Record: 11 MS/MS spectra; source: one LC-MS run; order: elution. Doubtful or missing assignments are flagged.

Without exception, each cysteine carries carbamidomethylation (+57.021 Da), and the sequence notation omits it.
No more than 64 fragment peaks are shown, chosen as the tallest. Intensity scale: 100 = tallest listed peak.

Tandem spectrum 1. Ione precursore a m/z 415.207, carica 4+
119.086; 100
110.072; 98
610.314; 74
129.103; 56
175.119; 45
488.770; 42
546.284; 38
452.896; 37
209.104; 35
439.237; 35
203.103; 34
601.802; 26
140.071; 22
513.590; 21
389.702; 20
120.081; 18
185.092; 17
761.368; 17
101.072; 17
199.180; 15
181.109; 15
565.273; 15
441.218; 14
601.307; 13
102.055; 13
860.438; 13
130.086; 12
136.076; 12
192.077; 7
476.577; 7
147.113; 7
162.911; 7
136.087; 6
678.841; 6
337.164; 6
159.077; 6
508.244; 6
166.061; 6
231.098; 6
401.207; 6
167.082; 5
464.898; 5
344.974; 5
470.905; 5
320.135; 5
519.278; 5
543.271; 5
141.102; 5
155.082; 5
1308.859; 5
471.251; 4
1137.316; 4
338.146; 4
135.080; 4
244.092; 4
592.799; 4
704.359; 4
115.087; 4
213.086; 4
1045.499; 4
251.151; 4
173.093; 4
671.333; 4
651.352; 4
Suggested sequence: TEAHQDVVGRFNER
Confidence in the match: confident
Other possibilities: -
Theoretical neutral mass: 1656.7968 Da
Protein's organism: Homo sapiens
Measured neutral mass: 1656.799 Da
What each peak is: [(101.072, "immonium Q"), (102.055, "immonium E"), (110.072, "immonium H"), (120.081, "immonium F"), (175.119, "y1"), (181.109, "int(AH-CO)"), (203.103, "a2"), (209.104, "int(AH)"), (213.086, "b2-H2O"), (231.098, "b2"), (244.092, "int(QD)"), (320.135, "int(EAH-H2O)"), (337.164, "int(AHQ)"), (338.146, "int(EAH)"), (389.702, "y6^2"), (439.237, "y7^2"), (452.896, "y11^3"), (476.577, "y12^3"), (488.770, "y8^2"), (546.284, "y9^2"), (565.273, "y4"), (601.307, "y10-H2O^2"), (601.802, "y10-NH3^2"), (610.314, "y10^2"), (678.841, "y11^2"), (761.368, "y6-NH3"), (860.438, "y7-NH3")]

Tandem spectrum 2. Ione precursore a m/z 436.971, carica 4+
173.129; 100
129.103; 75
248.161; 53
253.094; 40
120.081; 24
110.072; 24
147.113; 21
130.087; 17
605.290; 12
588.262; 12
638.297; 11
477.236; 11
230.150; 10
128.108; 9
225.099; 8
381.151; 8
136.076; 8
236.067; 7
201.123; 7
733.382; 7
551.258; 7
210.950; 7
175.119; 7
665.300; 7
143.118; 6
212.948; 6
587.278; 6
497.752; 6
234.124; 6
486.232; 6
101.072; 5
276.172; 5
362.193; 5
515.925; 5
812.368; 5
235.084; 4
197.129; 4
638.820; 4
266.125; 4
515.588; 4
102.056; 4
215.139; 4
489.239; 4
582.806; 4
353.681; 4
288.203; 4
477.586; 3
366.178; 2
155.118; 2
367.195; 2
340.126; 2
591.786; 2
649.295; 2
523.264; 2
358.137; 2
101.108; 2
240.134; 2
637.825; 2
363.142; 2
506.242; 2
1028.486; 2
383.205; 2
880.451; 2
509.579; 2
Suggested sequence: SLDHQGINFKQNDTK
Confidence in the match: confident
Other possibilities: -
Theoretical neutral mass: 1743.8540 Da
Protein's organism: Homo sapiens
Measured neutral mass: 1743.855 Da
What each peak is: [(101.072, "immonium Q"), (101.108, "immonium K"), (110.072, "immonium H"), (120.081, "immonium F"), (129.103, "y1-H2O"), (130.087, "y1-NH3"), (147.113, "y1"), (173.129, "a2"), (201.123, "b2"), (225.099, "int(DH-CO)"), (230.150, "y2-H2O"), (248.161, "y2"), (253.094, "int(DH)"), (266.125, "int(HQ)"), (276.172, "int(FK)"), (358.137, "int(QND)"), (366.178, "int(LDH)"), (367.195, "y6^2"), (381.151, "int(DHQ)"), (477.236, "y4"), (486.232, "int(KQND)"), (489.239, "y8-NH3^2"), (497.752, "y8^2"), (515.588, "y13^3"), (515.925, "y13^3 iso1"), (582.806, "y10^2"), (587.278, "y5-H2O"), (588.262, "y5-NH3"), (605.290, "y5"), (637.825, "y11-H2O^2"), (638.297, "b6"), (733.382, "y6"), (880.451, "y7")]

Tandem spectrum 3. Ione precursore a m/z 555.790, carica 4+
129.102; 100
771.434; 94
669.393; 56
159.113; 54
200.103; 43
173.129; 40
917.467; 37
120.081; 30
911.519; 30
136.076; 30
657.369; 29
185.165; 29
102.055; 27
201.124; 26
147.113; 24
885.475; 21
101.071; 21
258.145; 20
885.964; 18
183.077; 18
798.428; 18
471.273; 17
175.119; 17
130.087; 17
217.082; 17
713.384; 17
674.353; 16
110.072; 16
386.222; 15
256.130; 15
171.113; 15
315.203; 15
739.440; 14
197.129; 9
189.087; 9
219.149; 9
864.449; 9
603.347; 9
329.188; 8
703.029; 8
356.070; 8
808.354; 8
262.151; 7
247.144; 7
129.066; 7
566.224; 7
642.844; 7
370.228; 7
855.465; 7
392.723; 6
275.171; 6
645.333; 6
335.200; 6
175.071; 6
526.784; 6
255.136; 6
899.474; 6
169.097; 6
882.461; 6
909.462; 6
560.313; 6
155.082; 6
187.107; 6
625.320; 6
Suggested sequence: ISSVSEVM(+15.99)KESKQPASQLQK
Confidence in the match: fairly confident
Other possibilities: -
Theoretical neutral mass: 2219.1467 Da
Protein's organism: Homo sapiens
Measured neutral mass: 2219.131 Da
What each peak is: [(101.071, "immonium Q"), (102.055, "immonium E"), (129.102, "y1-H2O"), (130.087, "y1-NH3"), (147.113, "y1"), (173.129, "a2"), (201.124, "b2"), (256.130, "int(PAS)"), (258.145, "y2-NH3"), (275.171, "y2"), (386.222, "y7^2"), (603.347, "y5"), (703.029, "y19^3"), (771.434, "y7"), (882.461, "y8-NH3"), (885.475, "y16-CH4SO^2"), (917.467, "y16^2")]

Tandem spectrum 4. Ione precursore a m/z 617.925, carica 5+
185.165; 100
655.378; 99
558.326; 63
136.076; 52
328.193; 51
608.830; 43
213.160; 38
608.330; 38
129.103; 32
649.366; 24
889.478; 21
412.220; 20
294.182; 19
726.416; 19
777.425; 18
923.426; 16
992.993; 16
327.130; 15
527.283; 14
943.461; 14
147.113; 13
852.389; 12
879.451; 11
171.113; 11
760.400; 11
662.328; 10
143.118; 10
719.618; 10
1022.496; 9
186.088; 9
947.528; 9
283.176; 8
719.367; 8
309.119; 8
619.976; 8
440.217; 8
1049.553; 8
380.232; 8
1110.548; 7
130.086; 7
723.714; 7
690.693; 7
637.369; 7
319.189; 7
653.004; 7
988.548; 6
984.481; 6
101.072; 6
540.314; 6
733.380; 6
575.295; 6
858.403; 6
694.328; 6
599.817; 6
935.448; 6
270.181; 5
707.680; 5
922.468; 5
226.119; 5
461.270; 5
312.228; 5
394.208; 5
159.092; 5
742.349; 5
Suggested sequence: VIGANKNQEEEKSGKWEGLVYAPPGKEK
Confidence in the match: fairly confident
Other possibilities: -
Theoretical neutral mass: 3084.5880 Da
Protein's organism: Homo sapiens
Measured neutral mass: 3084.589 Da
What each peak is: [(101.072, "immonium Q"), (129.103, "y1-H2O"), (130.086, "y1-NH3"), (136.076, "immonium Y"), (143.118, "int(IG-CO)"), (147.113, "y1"), (159.092, "immonium W"), (171.113, "int(IG)"), (185.165, "a2"), (186.088, "int(AN)"), (213.160, "b2"), (270.181, "b3"), (283.176, "b6-H2O^2"), (319.189, "y6-H2O^2"), (328.193, "y6^2"), (380.232, "int(PPGK)"), (412.220, "int(PGKE)"), (461.270, "y4"), (540.314, "y5-H2O"), (558.326, "y5"), (637.369, "y6-H2O"), (655.378, "y6"), (662.328, "b18^3"), (726.416, "y7"), (889.478, "y8"), (984.481, "b18-NH3^2"), (988.548, "y9"), (992.993, "b18^2")]

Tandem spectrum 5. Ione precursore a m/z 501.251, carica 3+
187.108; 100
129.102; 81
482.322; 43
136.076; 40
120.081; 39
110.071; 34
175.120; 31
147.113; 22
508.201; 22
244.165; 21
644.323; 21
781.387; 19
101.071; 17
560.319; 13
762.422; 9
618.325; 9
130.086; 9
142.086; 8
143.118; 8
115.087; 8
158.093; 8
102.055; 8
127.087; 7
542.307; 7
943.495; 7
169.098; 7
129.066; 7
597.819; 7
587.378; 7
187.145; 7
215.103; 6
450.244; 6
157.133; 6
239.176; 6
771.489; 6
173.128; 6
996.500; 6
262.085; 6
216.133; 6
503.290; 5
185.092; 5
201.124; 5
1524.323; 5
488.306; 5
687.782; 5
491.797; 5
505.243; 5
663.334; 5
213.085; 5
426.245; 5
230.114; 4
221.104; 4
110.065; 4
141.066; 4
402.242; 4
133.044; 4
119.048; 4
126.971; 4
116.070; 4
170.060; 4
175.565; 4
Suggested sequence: DVGAYSKYLTCPK
Confidence in the match: confident
Other possibilities: -
Theoretical neutral mass: 1500.7283 Da
Protein's organism: Homo sapiens
Measured neutral mass: 1500.731 Da
What each peak is: [(129.102, "y1-H2O"), (130.086, "y1-NH3"), (133.044, "immonium C(cam)"), (136.076, "immonium Y"), (147.113, "y1"), (187.108, "a2"), (215.103, "b2"), (244.165, "y2"), (505.243, "y4"), (618.325, "y5"), (644.323, "y11^2"), (781.387, "y6")]

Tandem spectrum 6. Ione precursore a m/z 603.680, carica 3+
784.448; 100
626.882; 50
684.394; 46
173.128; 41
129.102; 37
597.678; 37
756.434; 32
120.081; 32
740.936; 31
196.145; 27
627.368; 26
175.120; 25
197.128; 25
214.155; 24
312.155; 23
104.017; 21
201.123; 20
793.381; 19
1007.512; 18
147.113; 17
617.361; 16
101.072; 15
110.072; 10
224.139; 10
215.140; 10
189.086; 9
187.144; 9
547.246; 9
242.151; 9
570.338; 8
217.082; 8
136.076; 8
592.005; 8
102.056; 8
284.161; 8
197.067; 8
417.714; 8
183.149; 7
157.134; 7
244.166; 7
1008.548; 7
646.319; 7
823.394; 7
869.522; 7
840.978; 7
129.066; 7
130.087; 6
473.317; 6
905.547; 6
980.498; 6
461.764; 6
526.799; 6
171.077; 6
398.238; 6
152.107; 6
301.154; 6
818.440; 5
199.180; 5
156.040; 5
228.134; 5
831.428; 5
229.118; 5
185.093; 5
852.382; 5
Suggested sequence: QLSLDINRLPGEKLGR
Confidence in the match: fairly confident
Other possibilities: -
Theoretical neutral mass: 1808.0268 Da
Protein's organism: Homo sapiens
Measured neutral mass: 1808.018 Da
What each peak is: [(101.072, "a1"), (102.056, "immonium E"), (173.128, "int(LS-CO)"), (175.120, "y1"), (201.123, "int(LS)"), (214.155, "a2"), (224.139, "b2-H2O"), (228.134, "int(IN)"), (229.118, "int(LD)"), (242.151, "b2"), (312.155, "b3-NH3"), (461.764, "b8-H2O^2"), (473.317, "y4"), (570.338, "y10^2"), (597.678, "parent-H2O^3"), (626.882, "y11^2"), (684.394, "y12^2"), (740.936, "y13^2"), (756.434, "y7"), (784.448, "y14^2"), (869.522, "y8")]

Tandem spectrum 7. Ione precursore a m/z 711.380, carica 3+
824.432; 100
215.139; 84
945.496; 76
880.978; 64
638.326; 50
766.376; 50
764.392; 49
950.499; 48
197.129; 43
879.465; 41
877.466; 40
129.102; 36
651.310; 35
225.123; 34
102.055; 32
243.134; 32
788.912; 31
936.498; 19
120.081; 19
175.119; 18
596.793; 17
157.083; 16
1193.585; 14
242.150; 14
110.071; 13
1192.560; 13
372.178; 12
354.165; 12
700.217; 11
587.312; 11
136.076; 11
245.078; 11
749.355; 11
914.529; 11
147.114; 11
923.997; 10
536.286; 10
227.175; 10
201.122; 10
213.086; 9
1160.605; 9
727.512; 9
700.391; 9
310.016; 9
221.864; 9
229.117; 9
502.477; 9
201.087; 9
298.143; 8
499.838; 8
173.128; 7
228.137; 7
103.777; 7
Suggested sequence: ELEIAQDRNIAIQSQFTR
Confidence in the match: fairly confident
Other possibilities: -
Theoretical neutral mass: 2131.1022 Da
Protein's organism: Homo sapiens
Measured neutral mass: 2131.118 Da
What each peak is: [(102.055, "a1"), (120.081, "immonium F"), (175.119, "y1"), (215.139, "a2"), (225.123, "b2-H2O"), (242.150, "int(IQ)"), (243.134, "b2"), (354.165, "b3-H2O"), (372.178, "b3"), (638.326, "y5"), (749.355, "y6-NH3"), (766.376, "y6"), (788.912, "y13^2"), (824.432, "y14^2"), (879.465, "y7"), (880.978, "y15^2"), (936.498, "y16-H2O^2"), (945.496, "y16^2"), (950.499, "y8"), (1160.605, "y10-NH3")]

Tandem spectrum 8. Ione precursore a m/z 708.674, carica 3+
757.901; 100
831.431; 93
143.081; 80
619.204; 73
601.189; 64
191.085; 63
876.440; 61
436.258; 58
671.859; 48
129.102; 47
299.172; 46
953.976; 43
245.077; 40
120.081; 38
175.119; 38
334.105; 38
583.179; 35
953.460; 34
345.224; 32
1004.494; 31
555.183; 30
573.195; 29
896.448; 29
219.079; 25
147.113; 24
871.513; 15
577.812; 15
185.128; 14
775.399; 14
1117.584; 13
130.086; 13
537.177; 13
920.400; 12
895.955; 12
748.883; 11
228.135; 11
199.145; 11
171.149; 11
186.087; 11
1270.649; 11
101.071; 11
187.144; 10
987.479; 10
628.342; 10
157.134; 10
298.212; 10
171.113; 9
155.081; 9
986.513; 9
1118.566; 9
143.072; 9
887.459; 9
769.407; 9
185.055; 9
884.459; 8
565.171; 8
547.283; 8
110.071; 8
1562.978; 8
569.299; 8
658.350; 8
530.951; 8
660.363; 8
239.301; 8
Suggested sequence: SMDEFTASTPADLGEAGRLR
Confidence in the match: fairly confident
Other possibilities: -
Theoretical neutral mass: 2122.9953 Da
Protein's organism: Homo sapiens
Measured neutral mass: 2123.000 Da
What each peak is: [(120.081, "immonium F"), (175.119, "y1"), (191.085, "a2"), (219.079, "b2"), (334.105, "b3"), (436.258, "y8^2"), (569.299, "y11-NH3^2"), (577.812, "y11^2"), (628.342, "y12^2"), (671.859, "y13^2"), (748.883, "y15-H2O^2"), (757.901, "y15^2"), (831.431, "y16^2"), (871.513, "y8"), (895.955, "y17^2"), (953.460, "y18^2")]

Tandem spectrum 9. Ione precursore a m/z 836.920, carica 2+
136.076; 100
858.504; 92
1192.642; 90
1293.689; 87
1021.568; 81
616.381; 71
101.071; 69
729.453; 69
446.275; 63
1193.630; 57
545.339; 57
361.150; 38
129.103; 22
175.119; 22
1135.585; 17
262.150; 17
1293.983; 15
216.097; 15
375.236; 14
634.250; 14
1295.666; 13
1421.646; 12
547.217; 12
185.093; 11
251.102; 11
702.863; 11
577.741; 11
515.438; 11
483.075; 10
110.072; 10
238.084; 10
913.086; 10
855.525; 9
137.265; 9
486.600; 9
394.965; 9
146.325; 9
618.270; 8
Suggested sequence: YSQTGNYELAVALSR picked at isotope +1
Confidence in the match: fairly confident
Other possibilities: -
Theoretical neutral mass: 1670.8264 Da
Protein's organism: Homo sapiens
Measured neutral mass: 1671.825 Da (M+1 peak)
What each peak is: [(101.071, "immonium Q"), (136.076, "immonium Y"), (175.119, "y1"), (216.097, "int(SQ)"), (251.102, "b2"), (262.150, "y2"), (361.150, "b3-H2O"), (375.236, "y3"), (446.275, "y4"), (545.339, "y5"), (616.381, "y6"), (634.250, "b6-NH3"), (702.863, "y13-NH3^2"), (729.453, "y7"), (858.504, "y8"), (1021.568, "y9"), (1192.642, "y11"), (1293.689, "y12")]

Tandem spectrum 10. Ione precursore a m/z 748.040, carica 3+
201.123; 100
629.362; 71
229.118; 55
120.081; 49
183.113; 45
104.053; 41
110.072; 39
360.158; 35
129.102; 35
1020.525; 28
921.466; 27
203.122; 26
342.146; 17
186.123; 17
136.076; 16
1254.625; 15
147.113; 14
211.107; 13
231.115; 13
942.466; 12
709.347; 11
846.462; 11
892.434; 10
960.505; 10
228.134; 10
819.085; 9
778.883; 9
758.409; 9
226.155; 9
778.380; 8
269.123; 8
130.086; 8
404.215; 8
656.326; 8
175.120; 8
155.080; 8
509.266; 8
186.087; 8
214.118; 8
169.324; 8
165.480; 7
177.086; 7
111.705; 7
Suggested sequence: EVMVLN(+0.98)ATESFVYEPKEQK
Confidence in the match: leaning
Other possibilities: EVMVLNATESFVYEPKEQK picked at isotope +1 - doubtful
Protein's organism: Homo sapiens
Measured neutral mass: 2241.098 Da
What each peak is (top candidate): [(104.053, "immonium M"), (120.081, "immonium F"), (129.102, "y1-H2O"), (130.086, "y1-NH3"), (136.076, "immonium Y"), (147.113, "y1"), (201.123, "a2"), (203.122, "int(VM-CO)"), (211.107, "b2-H2O"), (226.155, "int(PK)"), (229.118, "b2"), (231.115, "int(VM)"), (342.146, "b3-H2O"), (360.158, "b3"), (404.215, "y3"), (629.362, "y5"), (758.409, "y6"), (778.380, "y13^2"), (778.883, "y13^2 iso1"), (892.434, "y15^2"), (921.466, "y7"), (1020.525, "y8"), (1254.625, "y10")]

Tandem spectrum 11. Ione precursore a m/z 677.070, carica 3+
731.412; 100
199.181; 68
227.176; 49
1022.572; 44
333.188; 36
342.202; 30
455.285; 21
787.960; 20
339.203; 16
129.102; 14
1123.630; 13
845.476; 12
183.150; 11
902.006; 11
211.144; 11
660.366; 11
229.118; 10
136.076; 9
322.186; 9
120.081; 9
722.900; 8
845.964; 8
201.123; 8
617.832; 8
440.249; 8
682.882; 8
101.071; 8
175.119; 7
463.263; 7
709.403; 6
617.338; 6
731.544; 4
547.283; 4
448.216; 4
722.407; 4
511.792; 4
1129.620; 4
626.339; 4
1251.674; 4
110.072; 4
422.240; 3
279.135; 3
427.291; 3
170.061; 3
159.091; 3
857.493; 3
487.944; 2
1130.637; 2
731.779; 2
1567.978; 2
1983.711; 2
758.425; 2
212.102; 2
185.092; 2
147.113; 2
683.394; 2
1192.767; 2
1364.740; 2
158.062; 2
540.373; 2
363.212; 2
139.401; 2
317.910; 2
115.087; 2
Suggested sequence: LLLDIPLQTPHKLVDTGR
Confidence in the match: fairly confident
Other possibilities: -
Theoretical neutral mass: 2028.1732 Da
Measured neutral mass: 2028.188 Da
What each peak is: [(101.071, "immonium Q"), (110.072, "immonium H"), (175.119, "y1"), (183.150, "int(IP-CO)"), (199.181, "a2"), (201.123, "int(LD-CO)"), (211.144, "int(IP)"), (227.176, "b2"), (229.118, "int(LD)"), (333.188, "y3"), (339.203, "int(PLQ)"), (342.202, "int(LLD)"), (363.212, "int(PHK)"), (427.291, "a4"), (440.249, "int(PLQT)"), (448.216, "y4"), (455.285, "b4"), (463.263, "y8^2"), (511.792, "y9^2"), (547.283, "y5"), (617.338, "y11-H2O^2"), (617.832, "y11-NH3^2"), (626.339, "y11^2"), (660.366, "y6"), (682.882, "y12^2"), (722.407, "y13-H2O^2"), (722.900, "y13-NH3^2"), (731.412, "y13^2"), (787.960, "y14^2"), (845.476, "y15^2"), (902.006, "y16^2"), (1022.572, "y9"), (1123.630, "y10"), (1251.674, "y11"), (1364.740, "y12")]

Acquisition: organism=Homo sapiens. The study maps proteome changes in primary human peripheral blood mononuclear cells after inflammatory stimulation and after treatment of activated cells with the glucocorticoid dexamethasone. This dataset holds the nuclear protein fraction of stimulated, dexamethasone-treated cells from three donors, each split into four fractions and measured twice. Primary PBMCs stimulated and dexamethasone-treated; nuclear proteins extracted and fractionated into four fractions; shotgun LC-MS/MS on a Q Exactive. Sample details: material: peripheral blood mononuclear cells; treatment: inflammatory stimulation plus dexamethasone; extract: nuclear proteins; method: Q Exactive LC-MS/MS. Proteins were digested with trypsin. Frag. method: HCD.